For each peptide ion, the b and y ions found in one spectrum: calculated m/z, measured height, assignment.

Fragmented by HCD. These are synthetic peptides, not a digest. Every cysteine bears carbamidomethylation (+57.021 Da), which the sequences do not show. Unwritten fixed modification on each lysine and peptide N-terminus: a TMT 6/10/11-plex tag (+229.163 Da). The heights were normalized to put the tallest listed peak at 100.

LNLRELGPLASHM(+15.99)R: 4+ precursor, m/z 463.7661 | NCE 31
175.119	3	y1
230.110	3	y3++
273.626	6	y4++
309.145	3	y5++
322.154	3	y2
428.266	3	b5++
457.297	2	b2
459.213	5	y3
484.808	3	b6++
513.319	100	b7++
546.245	10	y4
561.845	5	b8++
617.282	9	y5
618.387	32	b9++
653.906	13	b10++
697.422	6	b11++
730.366	2	y6

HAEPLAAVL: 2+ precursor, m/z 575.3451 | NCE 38
132.102	2	y1
231.170	9	y2
332.684	100	b4++
367.229	9	b1
389.226	61	b5++
424.745	34	b6++
438.266	8	b2
460.264	2	b7++
567.309	47	b3
664.362	2	b4
777.446	7	b5
848.483	11	b6
919.520	10	b7

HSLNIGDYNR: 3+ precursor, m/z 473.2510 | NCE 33
175.119	10	y1
184.118	4	b1++
227.634	17	b2++
284.176	11	b3++
289.162	5	y2
341.198	59	b4++
367.229	31	b1
397.740	4	b5++
452.225	49	y3
454.261	56	b2
483.764	1	b7++
567.252	20	y4
567.345	22	b3
624.274	100	y5
681.388	49	b4
737.358	21	y6
851.401	20	y7

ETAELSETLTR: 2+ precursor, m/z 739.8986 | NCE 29
175.119	85	y1
359.213	89	b1
460.260	49	b2
490.298	99	y4
531.298	30	b3
660.340	90	b4
706.373	28	y6
773.424	63	b5
819.457	74	y7
860.456	14	b6
948.500	29	y8
989.499	98	b7
1019.537	45	y9
1090.547	39	b8
1120.584	100	y10
1203.631	28	b9
1304.678	52	b10